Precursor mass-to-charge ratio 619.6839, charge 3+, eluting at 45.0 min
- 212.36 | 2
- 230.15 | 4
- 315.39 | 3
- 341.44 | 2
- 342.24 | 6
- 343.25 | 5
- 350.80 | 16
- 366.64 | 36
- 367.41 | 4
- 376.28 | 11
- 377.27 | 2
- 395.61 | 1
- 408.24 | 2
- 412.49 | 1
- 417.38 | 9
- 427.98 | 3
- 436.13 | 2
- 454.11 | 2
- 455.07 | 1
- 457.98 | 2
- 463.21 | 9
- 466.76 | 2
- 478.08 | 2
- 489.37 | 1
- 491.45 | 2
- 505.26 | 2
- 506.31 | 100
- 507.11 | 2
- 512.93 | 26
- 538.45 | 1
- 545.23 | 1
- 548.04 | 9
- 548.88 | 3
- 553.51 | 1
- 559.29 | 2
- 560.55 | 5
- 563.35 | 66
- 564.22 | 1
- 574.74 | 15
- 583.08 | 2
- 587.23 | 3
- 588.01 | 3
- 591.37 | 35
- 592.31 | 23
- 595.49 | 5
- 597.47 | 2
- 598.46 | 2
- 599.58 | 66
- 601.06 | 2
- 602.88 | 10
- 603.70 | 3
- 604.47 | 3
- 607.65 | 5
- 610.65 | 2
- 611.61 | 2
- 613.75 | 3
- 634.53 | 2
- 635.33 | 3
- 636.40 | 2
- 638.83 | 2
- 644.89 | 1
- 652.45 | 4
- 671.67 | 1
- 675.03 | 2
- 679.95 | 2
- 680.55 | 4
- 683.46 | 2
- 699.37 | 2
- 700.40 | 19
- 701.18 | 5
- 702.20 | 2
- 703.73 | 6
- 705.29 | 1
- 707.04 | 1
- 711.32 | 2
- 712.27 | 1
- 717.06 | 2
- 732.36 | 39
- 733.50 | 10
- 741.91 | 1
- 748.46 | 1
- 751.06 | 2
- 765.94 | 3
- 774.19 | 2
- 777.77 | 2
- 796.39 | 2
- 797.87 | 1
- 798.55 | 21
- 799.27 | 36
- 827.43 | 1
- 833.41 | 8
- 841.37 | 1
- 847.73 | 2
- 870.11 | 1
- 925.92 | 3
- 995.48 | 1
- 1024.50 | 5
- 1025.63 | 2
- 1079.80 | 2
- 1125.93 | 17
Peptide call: [+229.1629]-IIEPNEVTPSGDK[+229.1629]
Confidence: 0.99
Mods: a TMT 6/10/11-plex tag on the N-terminus and a TMT 6/10/11-plex tag on K13
Formula: C76[13C]8H139N17[15N]2O27
Bonds covered: 6 of 12
Source protein: Xaa-Pro aminopeptidase 1 (Xpnpep1, Q3UE92)
Protein positions: 24-36
Precursor neutral mass: 1856.030 Da
Order not shown by the fragments: I1-N5, S10-D12
What each peak is:
366.64,y5^2
376.28,y1
377.27,y1 iso1
417.38,y6^2
463.21,b6^2
512.93,b7^2
563.35,b8^2
602.88,b9-H2O^2
635.33,y4
732.36,y5
733.50,y5 iso1
796.39,b5
833.41,y6
1024.50,b7
1025.63,b7 iso1

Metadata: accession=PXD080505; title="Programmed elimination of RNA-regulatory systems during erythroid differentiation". Species in the dataset: Homo sapiens and Mus musculus. The peptides result from digestion with trypsin. Fragmentation used: CID. Fragment tolerance: 0.5 m/z.